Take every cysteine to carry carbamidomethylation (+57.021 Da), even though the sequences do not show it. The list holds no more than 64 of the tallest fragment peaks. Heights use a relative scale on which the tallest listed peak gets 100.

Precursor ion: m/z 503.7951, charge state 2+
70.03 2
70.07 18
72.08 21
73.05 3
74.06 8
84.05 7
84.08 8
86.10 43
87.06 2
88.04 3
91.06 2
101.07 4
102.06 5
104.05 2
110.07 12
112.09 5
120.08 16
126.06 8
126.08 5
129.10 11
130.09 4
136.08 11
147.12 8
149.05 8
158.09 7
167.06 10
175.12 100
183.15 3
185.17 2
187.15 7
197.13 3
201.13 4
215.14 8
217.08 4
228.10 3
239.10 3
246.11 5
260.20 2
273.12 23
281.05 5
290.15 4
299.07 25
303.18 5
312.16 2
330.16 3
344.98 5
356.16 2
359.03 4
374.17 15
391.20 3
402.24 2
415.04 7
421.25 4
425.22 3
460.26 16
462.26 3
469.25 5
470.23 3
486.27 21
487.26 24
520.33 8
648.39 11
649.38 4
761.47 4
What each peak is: 72.08 = immonium V; 74.06 = immonium T; 84.05 = immonium Q-17; 86.10 = immonium L/I; 101.07 = immonium Q; 112.09 = immonium R-17; 120.08 = immonium F; 158.09 = y1-17; 175.12 = y1; 187.15 = internal-TL-28; 197.13 = internal-TL-18; 215.14 = internal-TL; 228.10 = b3-18; 246.11 = b3; 421.25 = y3; 469.25 = b5-18; 470.23 = b5-17; 487.26 = b5; 520.33 = y4; 648.39 = y5; 761.47 = y6
Peptide call: SGTLQVFVR, 0.98
Modifications: none
Elemental formula: C45H75N13O13
Monoisotopic mass: 1005.5607 Da
Matched intensity: 50%
Source protein: Nephronectin (NPNT, Q6UXI9)
Protein's organism: Homo sapiens
Neutral mass: 1005.576 Da
Termini: one end was not made by the enzyme
Stretches of unproven order: S1-T3, F7-V8

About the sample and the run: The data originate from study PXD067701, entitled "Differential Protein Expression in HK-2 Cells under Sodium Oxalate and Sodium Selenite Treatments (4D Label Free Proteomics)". Biological source: Homo sapiens. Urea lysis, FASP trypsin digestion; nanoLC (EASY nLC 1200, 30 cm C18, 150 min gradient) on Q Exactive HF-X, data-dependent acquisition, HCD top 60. Conditions of this sample: strain: HK-2; material: cells; treatment: sodium oxalate. enzyme=trypsin. The method of fragmentation was HCD.